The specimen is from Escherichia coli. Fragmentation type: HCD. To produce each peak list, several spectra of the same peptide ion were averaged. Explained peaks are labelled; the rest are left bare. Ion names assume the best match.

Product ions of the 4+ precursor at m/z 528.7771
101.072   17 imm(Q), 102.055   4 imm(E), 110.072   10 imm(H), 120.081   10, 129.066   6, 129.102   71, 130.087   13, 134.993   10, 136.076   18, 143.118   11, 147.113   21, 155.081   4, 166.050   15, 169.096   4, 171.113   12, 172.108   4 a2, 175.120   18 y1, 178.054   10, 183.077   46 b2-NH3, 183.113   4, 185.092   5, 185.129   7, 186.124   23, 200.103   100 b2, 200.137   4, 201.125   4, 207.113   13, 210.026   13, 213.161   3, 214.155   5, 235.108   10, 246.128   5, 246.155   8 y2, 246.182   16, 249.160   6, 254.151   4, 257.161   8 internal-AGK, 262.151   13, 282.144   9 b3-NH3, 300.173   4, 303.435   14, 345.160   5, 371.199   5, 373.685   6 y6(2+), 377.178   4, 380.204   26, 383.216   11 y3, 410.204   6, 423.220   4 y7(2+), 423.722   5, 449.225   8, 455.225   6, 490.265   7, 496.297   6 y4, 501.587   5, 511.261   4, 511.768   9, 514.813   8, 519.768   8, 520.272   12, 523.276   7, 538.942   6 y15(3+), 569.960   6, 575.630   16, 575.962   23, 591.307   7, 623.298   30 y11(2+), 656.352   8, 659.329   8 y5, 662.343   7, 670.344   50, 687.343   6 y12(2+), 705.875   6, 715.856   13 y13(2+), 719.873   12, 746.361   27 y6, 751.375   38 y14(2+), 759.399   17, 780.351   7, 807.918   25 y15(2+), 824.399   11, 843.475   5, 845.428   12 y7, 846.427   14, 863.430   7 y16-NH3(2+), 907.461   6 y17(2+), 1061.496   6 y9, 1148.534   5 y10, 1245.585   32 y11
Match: AQVAQIAGKPSSEVSM[Dioxidation]IHAR - 0.99
Modified residues: dioxidation on M16
Molecular formula: C88H150N28O30S
Calculated mass: 2111.0793 Da
Backbone bonds with an ion: 16 of 19
Source protein: Osmotically-inducible putative lipoprotein OsmE (osmE, P0ADB1)